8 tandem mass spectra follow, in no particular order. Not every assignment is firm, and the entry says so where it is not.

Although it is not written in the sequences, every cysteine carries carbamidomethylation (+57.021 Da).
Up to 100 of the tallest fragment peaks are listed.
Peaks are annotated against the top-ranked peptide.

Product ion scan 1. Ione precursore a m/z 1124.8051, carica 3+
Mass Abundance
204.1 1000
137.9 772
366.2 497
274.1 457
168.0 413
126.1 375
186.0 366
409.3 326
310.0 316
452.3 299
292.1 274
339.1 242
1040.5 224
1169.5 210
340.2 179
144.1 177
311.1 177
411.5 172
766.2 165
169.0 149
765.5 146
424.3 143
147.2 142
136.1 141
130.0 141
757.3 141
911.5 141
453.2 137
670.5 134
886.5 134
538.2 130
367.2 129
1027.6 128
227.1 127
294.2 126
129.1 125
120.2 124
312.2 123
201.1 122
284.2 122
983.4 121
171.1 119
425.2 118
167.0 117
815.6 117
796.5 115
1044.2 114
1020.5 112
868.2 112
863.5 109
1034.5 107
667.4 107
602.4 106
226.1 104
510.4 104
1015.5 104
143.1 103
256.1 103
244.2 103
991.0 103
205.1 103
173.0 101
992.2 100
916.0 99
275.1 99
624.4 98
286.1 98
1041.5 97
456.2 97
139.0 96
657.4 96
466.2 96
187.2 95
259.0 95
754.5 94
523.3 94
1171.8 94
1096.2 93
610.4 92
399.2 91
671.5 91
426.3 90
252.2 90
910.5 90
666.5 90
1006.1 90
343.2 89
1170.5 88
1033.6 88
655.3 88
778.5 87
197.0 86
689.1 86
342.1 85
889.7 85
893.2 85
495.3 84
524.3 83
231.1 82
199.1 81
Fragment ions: [(147.2, "y1 +K"), (310.0, "y2 +Y"), (409.3, "y3 +V"), (538.2, "y4 +E"), (667.4, "y5 +E"), (796.5, "y6 +E"), (911.5, "y7 +D"), (1040.5, "y8 +E"), (1169.5, "y9 +E"), (1006.1, "y16 2+"), (171.1, "b2 +GL"), (284.2, "b3 +L"), (757.3, "b8"), (886.5, "b9 +E"), (1033.6, "b10 +F"), (1015.5, "b10-H2O"), (120.2, "imm. F"), (136.1, "imm. Y"), (1041.5, "y8 isotope")]
Proposed peptide: GLLGDATEEFIESLDSTT(+79.97)DEEEDEEEVYK
Chance of being right: 0.40
Next best: GLLGDATEEFIESLDST(+79.97)TDEEEDEEEVYK (prob. 0.25); GLLGDATEEFIESLDS(+79.97)TTDEEEDEEEVYK (prob. 0.25); GLLGDATEEFIES(+79.97)LDSTTDEEEDEEEVYK (prob. 0.10)

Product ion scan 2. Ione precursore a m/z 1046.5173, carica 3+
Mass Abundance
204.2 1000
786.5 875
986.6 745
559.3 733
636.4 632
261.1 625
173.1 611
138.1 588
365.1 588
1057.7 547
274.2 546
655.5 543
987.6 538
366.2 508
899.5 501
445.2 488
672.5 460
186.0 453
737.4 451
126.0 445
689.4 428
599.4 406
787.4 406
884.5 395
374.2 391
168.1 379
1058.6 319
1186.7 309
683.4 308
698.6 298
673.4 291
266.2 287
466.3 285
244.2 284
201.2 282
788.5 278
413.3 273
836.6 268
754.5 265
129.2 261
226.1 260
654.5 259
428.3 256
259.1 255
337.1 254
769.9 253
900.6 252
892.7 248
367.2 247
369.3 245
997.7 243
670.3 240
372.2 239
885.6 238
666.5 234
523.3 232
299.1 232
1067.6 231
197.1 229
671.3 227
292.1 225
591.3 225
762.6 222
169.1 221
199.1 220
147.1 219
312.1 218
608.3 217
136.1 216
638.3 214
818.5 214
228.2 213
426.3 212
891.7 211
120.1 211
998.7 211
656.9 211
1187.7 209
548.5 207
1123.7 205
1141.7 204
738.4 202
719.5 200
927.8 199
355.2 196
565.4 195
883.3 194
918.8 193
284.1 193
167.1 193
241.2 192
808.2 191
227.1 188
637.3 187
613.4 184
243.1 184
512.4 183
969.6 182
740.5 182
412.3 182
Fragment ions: [(147.1, "y1 +K"), (261.1, "y2 +N"), (374.2, "y3 +I"), (445.2, "y4 +A"), (559.3, "y5 +N"), (672.5, "y6 +L"), (786.5, "y7 +N"), (899.5, "y8 +I"), (986.6, "y9 +S"), (1057.7, "y10 +A"), (1186.7, "y11 +E"), (201.2, "b2 +TV"), (466.3, "b5 +PPA"), (565.4, "b6 +V"), (666.5, "b7 +T"), (836.6, "b9 +GI"), (243.1, "y2-H2O"), (244.2, "y2-NH3"), (428.3, "y4-NH3"), (969.6, "y9-NH3"), (173.1, "a2"), (927.8, "b19-H3PO4 2+ or y17 2+"), (120.1, "imm. F"), (787.4, "y7 isotope"), (900.6, "y8 isotope"), (987.6, "y9 isotope"), (1058.6, "y10 isotope"), (1187.7, "y11 isotope")]
Proposed peptide: TVPPAVTGITFLSGGQS(+79.97)EEEASINLNAINK
Chance of being right: 0.65
Next best: TVPPAVTGITFLS(+79.97)GGQSEEEASINLNAINK (prob. 0.25); TVPPAVTGIT(+79.97)FLSGGQSEEEASINLNAINK (prob. 0.10)

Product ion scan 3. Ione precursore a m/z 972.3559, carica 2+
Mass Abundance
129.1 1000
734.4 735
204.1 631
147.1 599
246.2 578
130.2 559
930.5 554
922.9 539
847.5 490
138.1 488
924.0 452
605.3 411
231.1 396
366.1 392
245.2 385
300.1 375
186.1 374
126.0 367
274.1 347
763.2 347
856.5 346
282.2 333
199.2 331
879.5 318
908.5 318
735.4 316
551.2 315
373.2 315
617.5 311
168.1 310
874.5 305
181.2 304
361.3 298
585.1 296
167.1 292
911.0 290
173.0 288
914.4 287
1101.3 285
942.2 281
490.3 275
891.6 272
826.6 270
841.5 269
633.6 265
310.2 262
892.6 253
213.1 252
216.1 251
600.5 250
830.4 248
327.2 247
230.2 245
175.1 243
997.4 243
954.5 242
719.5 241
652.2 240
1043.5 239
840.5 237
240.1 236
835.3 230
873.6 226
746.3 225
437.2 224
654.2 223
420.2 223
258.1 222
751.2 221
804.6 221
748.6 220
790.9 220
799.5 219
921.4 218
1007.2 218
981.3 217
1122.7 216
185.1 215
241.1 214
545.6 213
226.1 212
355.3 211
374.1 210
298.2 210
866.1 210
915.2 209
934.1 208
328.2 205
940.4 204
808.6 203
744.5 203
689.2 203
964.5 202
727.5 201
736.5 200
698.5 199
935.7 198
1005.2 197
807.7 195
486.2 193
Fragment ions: [(147.1, "y1 +K"), (246.2, "y2 +V"), (361.3, "y3 +D"), (490.3, "y4 +E"), (605.3, "y5 +D"), (734.4, "y6 +E"), (847.5, "y7 +I"), (129.1, "y1-H2O"), (830.4, "y7-NH3"), (199.2, "b2-H2O"), (300.1, "b3-H2O"), (763.2, "b6-H2O"), (922.9, "p-H3PO4 2+"), (735.4, "y6 isotope")]
Proposed peptide: ESTES(+79.97)S(+79.97)NTTIEDEDVK
Chance of being right: 0.20
Next best: ESTES(+79.97)SNTT(+79.97)IEDEDVK (prob. 0.10); ES(+79.97)TES(+79.97)SNTTIEDEDVK (prob. 0.10); ESTES(+79.97)SNT(+79.97)TIEDEDVK (prob. 0.05); none of these (prob. 0.55)

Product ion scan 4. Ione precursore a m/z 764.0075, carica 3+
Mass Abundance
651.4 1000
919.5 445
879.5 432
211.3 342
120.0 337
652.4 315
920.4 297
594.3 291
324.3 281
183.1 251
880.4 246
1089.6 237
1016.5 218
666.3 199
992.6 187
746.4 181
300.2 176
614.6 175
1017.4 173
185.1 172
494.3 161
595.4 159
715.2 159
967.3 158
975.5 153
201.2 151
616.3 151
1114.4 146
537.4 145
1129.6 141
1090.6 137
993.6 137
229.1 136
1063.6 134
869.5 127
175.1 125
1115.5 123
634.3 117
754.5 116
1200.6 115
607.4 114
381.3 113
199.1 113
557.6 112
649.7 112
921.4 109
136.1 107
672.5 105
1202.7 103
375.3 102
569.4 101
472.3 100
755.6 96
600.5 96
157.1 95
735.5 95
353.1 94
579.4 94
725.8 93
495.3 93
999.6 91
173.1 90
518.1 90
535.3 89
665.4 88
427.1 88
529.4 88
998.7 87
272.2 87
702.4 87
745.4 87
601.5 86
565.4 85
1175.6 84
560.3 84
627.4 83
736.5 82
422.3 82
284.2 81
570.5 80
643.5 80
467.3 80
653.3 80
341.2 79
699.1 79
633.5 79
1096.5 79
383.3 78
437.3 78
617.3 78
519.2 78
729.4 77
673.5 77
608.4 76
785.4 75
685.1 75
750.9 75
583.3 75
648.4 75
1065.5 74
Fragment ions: [(175.1, "y1 +R"), (537.4, "y4 +TNF"), (594.3, "y5 +G"), (651.4, "y6 +G"), (879.5, "y8 +DL"), (992.6, "y9 +L"), (1063.6, "y10 +A"), (341.2, "b6 2+"), (967.3, "b9 +NGD"), (1114.4, "b10 +F"), (157.1, "y1-H2O"), (633.5, "y6-H2O"), (634.3, "y6-NH3"), (746.4, "y7-H2O"), (975.5, "y9-NH3"), (353.1, "b4-H3PO4"), (583.3, "b6-H3PO4"), (565.4, "b11-H3PO4 2+"), (120.0, "imm. F"), (652.4, "y6 isotope"), (880.4, "y8 isotope"), (993.6, "y9 isotope"), (1115.5, "b10 isotope")]
Proposed peptide: T(+79.97)PDGTENGDFLALDLGGTNFR
Chance of being right: 0.80
Next best: TPDGT(+79.97)ENGDFLALDLGGTNFR (prob. 0.20)

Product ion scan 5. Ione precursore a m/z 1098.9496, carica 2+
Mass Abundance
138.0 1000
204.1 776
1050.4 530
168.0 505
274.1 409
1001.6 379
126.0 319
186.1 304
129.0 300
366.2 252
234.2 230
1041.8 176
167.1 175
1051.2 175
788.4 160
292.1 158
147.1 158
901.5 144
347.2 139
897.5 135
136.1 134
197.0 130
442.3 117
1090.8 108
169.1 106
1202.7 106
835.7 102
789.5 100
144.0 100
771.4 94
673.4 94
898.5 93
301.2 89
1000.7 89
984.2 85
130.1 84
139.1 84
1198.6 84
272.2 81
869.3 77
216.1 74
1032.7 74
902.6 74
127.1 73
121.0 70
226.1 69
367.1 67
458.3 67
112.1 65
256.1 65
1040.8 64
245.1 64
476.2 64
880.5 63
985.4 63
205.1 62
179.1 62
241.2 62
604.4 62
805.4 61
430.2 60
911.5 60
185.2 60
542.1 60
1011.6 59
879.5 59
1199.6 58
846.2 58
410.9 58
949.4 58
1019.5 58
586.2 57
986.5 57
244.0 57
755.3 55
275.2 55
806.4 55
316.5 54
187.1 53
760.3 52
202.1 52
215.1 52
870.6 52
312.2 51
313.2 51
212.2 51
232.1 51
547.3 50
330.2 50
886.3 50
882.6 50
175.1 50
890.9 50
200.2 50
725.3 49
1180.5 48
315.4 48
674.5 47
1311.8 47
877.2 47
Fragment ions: [(147.1, "y1 +K"), (234.2, "y2 +S"), (347.2, "y3 +L"), (476.2, "y4 +E"), (604.4, "y5 +Q"), (771.4, "y6 +S(+79.97)"), (886.3, "y7 +D"), (186.1, "b2 +AN"), (301.2, "b3 +D"), (430.2, "b4 +E"), (760.3, "b7 +SNE"), (897.5, "b8 +H"), (129.0, "y1-H2O"), (216.1, "y2-H2O"), (330.2, "y3-NH3"), (458.3, "y4-H2O"), (673.4, "y6-H3PO4"), (788.4, "y7-H3PO4"), (901.5, "y8-H3PO4"), (1202.7, "y11-H3PO4"), (835.7, "y15-H3PO4 2+"), (168.0, "b2-H2O"), (1180.5, "b11-H2O"), (1050.4, "p-H3PO4 2+"), (674.5, "y6-H3PO4 isotope"), (789.5, "y7-H3PO4 isotope"), (898.5, "b8 isotope"), (902.6, "y8-H3PO4 isotope")]
Proposed peptide: ANDESNEHSDVIDS(+79.97)QELSK
Chance of being right: 0.98
Elemental formula: C84H134N25O42P

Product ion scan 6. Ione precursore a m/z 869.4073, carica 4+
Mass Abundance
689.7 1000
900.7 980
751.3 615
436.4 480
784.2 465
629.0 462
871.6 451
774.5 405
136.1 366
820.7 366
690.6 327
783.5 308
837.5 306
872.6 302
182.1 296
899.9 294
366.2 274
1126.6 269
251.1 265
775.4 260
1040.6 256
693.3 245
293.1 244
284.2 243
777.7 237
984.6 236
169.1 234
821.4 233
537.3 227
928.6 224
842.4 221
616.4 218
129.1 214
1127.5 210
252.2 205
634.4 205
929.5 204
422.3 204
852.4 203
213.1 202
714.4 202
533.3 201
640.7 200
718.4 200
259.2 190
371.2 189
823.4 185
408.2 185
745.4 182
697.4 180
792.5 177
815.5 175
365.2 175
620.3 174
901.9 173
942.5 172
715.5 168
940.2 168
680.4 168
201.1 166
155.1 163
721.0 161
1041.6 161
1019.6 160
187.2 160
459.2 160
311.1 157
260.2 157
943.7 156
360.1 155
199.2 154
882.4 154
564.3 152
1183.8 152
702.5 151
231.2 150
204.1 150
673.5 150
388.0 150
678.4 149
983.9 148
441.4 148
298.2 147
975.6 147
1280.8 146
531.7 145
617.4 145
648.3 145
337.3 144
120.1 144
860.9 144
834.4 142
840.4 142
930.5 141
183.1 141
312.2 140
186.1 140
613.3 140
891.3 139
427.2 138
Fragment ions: none
Proposed peptide: not identified

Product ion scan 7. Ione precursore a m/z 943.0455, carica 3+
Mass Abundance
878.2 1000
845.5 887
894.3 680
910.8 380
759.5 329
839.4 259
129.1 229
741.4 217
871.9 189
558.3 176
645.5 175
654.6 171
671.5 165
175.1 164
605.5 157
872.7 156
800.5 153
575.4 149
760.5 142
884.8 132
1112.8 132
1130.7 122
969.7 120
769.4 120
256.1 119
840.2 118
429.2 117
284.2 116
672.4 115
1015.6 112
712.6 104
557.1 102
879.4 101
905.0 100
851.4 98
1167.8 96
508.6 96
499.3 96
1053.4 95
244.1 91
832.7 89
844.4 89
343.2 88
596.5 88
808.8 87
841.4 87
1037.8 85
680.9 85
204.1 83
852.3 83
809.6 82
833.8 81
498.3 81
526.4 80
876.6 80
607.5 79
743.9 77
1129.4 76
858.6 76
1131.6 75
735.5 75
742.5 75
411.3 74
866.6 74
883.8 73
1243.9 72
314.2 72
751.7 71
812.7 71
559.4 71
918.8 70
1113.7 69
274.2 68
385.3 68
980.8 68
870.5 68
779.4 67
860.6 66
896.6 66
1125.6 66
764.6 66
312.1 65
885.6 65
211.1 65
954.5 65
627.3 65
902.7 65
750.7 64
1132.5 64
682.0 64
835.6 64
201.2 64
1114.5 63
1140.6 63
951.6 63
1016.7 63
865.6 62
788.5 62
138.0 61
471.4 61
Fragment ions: [(175.1, "y1 +R"), (769.4, "y6"), (385.3, "y6 2+"), (429.2, "b4"), (839.4, "b7 +ES(+79.97)N"), (743.9, "b12 2+"), (244.1, "y2-H3PO4"), (343.2, "y3-H3PO4"), (471.4, "y4-H3PO4"), (1015.6, "y9-H3PO4"), (627.3, "b6-H3PO4"), (741.4, "b7-H3PO4"), (870.5, "b8-H3PO4"), (645.5, "b11-H3PO4 2+"), (808.8, "b14-H3PO4 2+"), (980.8, "b17-H3PO4 2+"), (1037.8, "b18-H3PO4 2+"), (558.3, "b5 or y5-H3PO4"), (671.5, "y11 2+ or y6-H3PO4"), (910.8, "p-H3PO4 3+"), (742.5, "b7-H3PO4 isotope"), (840.2, "b7 isotope"), (1016.7, "y9-H3PO4 isotope")]
Proposed peptide: KANDES(+79.97)NEHS(+79.97)DVIDSQELSKVS(+79.97)R
Chance of being right: 0.85
Next best: KANDES(+79.97)NEHS(+79.97)DVIDSQELS(+79.97)KVSR (prob. 0.10)
Elemental formula: C104H174N33O53P3

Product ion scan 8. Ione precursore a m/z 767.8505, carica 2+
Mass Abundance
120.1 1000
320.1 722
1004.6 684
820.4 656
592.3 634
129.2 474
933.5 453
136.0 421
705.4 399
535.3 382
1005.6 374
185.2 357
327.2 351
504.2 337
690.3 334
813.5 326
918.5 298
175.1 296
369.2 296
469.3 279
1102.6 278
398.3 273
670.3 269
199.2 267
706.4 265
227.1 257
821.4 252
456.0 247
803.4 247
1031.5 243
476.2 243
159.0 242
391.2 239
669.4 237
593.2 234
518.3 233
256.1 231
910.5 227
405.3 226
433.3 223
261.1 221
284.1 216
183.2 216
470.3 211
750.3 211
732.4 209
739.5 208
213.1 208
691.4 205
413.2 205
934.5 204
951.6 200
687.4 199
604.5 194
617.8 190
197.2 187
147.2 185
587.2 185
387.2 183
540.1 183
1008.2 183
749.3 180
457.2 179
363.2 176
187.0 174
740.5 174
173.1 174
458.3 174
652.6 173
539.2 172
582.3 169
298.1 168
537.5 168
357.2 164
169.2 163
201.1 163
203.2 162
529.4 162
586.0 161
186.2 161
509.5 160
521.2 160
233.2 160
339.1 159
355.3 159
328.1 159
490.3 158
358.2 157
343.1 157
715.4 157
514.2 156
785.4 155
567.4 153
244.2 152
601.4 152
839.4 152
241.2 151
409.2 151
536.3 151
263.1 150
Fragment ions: [(175.1, "y1 +R"), (409.2, "y3 +SF"), (690.3, "y6 +GGS(+79.97)"), (803.4, "y7 +L"), (918.5, "y8 +D"), (1031.5, "y9 +L"), (1102.6, "y10 +A"), (739.5, "y13 2+ +DFI"), (173.1, "b2 +GD"), (320.1, "b3 +F"), (433.3, "b4 +I"), (504.2, "b5 +A"), (732.4, "b7 +LD"), (391.2, "y3-H2O"), (535.3, "y5-H3PO4"), (592.3, "y6-H3PO4"), (705.4, "y7-H3PO4"), (820.4, "y8-H3PO4"), (933.5, "y9-H3PO4"), (1004.6, "y10-H3PO4"), (476.2, "a5"), (120.1, "imm. F"), (536.3, "y5-H3PO4 isotope"), (593.2, "y6-H3PO4 isotope"), (821.4, "y8-H3PO4 isotope"), (934.5, "y9-H3PO4 isotope"), (1005.6, "y10-H3PO4 isotope")]
Proposed peptide: GDFIALDLGGS(+79.97)SFR
Chance of being right: 0.80
Next best: GDFIALDLGGSS(+79.97)FR (prob. 0.15)

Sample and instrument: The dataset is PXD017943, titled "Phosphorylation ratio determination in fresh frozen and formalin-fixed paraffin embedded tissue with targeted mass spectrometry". The sample was sourced from Homo sapiens. Instrument: Orbitrap Fusion Lumos. Fragment masses are of low resolution, good to about 0.5 m/z.